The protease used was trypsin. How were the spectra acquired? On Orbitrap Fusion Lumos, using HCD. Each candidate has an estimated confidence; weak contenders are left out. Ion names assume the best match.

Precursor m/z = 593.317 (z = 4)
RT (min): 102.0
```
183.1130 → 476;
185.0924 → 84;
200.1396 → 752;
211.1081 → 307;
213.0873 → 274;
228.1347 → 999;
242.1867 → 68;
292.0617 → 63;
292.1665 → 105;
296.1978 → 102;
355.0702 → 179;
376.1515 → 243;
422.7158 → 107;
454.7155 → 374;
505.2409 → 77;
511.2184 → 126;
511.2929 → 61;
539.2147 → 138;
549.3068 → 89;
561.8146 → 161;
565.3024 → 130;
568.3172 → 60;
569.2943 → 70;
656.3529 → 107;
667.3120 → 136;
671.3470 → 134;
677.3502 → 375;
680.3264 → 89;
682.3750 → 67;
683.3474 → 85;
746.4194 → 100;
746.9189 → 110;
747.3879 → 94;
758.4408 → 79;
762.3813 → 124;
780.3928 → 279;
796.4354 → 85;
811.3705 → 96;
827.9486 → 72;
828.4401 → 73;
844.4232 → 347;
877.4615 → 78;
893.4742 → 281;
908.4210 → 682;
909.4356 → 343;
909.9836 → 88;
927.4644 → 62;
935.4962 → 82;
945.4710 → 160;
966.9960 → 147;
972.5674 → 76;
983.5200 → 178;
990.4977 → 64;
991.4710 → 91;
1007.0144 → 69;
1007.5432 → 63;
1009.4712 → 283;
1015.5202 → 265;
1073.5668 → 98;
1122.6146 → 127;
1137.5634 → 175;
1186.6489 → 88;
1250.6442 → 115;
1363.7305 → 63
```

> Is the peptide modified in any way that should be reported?
Yes, report oxidation on M16.

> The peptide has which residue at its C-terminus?
Lysine (K).

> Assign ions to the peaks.
228.1347 = b2, 200.1396 = a2, 908.4210 = y8, 677.3502 = y17+++, 454.7155 = y8++, 844.4232 = y8-CH4SO, 211.1081 = b2-NH3, 1009.4712 = y9, 780.3928 = int(PDYYKI), 213.0873 = int(PD), 1015.5202 = y17++, 376.1515 = int(PDY), 983.5200 = y17-CH4SO++, 1137.5634 = y10, 945.4710 = y9-CH4SO, 966.9960 = y16++, 539.2147 = int(PDYY), 667.3120 = int(PDYYK), 565.3024 = y5, 1250.6442 = y11, 746.9189 = y13++ 13C, 422.7158 = y8-CH4SO++, 292.1665 = int(YK), 746.4194 = y13++, 1073.5668 = y10-CH4SO, 811.3705 = y7, 991.4710 = y9-H2O, 680.3264 = y6, 1186.6489 = y11-CH4SO, 185.0924 = int(PD-CO), 505.2409 = y9++, 827.9486 = y14++, 569.2943 = y10++, 1007.0144 = y17-NH3++, 242.1867 = y2-H2O, 682.3750 = y12++, 990.4977 = b8-NH3, 1363.7305 = y12, 568.3172 = int(YYKI)

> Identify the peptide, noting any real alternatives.
LNLPDYYKIIKTPMDM(ox)GTIK
Confidence: fairly high, 95%

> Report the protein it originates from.
Bromodomain-containing protein 4 (BRD4, O60885), residues 92 to 111.